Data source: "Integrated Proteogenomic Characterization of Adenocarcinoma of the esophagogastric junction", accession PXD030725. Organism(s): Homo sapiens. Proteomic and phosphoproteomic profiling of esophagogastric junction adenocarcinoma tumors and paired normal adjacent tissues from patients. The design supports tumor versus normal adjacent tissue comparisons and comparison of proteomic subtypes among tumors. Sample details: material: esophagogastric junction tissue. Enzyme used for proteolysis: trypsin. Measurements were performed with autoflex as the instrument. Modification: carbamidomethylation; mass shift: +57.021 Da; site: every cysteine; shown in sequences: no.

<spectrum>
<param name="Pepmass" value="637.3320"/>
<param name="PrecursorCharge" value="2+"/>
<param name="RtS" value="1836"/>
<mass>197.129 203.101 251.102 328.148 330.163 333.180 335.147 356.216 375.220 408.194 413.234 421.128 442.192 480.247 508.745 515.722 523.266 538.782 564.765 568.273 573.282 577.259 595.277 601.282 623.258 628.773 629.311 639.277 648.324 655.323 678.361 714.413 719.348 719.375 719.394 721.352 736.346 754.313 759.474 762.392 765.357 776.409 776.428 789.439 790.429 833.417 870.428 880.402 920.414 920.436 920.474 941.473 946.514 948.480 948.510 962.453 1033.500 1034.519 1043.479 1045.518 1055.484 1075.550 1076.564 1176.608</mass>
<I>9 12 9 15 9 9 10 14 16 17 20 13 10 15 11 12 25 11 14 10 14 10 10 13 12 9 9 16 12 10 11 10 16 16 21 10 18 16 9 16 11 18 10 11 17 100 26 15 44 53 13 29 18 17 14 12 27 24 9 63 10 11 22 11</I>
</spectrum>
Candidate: PTELGGCTAIVR
Estimated confidence: 99%
Mods: only the fixed ones; Elemental formula: C53H92N16O18S; Calculated mass: 1272.6496 Da; Share of listed intensity explained: 19%; Backbone bonds with an ion: 6 of 11; Source protein: VIP36-like protein (LMAN2L, Q9H0V9); Position in protein: 194-205; Taxon: Homo sapiens; Measured neutral mass: 1272.649 Da; Residues the ladder does not order: C7-R12
Assignments:
y(8) 833.42
y(6) 719.39
y(7) 776.41
y(9) 946.51
b(3) 328.15
b(5)-H2O 480.25
y(11) 1176.61
y(10) 1075.55